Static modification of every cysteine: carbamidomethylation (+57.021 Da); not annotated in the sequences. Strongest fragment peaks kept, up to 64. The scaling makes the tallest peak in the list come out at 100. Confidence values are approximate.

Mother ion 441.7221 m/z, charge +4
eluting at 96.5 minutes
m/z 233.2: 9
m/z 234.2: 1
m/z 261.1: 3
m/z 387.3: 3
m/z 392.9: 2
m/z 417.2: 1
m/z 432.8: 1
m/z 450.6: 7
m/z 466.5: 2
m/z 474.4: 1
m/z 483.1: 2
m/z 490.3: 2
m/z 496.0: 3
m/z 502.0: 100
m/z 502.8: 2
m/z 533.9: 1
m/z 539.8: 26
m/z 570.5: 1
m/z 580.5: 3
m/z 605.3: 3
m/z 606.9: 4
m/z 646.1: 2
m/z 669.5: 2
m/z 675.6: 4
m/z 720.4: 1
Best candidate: FIGPHLEHLDMFGDK[Label:13C(6)15N(2)]
Assignment confidence: almost certain, 99%
Chemical formula: C75[13C]6H118N18[15N]2O22S
Calculated monoisotopic mass: 1762.8592 Da
Mass error: +0.0 ppm
Backbone bonds with an ion: 6 of 14
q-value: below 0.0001
Species: Staphylococcus aureus
Observed mass: 1762.859 Da
Fragment assignments:
605.3	y_5+
606.9	y_10++
675.6	y_11++
450.6	y_11+++
502.0	y_13+++
539.8	y_14+++
261.1	b_2+
580.5	b_10++
646.1	b_11++
233.2	a_2+

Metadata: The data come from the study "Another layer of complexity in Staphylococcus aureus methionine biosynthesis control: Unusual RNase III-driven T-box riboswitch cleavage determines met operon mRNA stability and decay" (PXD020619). The sample was sourced from Staphylococcus aureus subsp. aureus str. Newman. The proteins underwent trypsin digestion. Fragmentation was done with CID. MS2 resolution: low (0.5 m/z tolerance).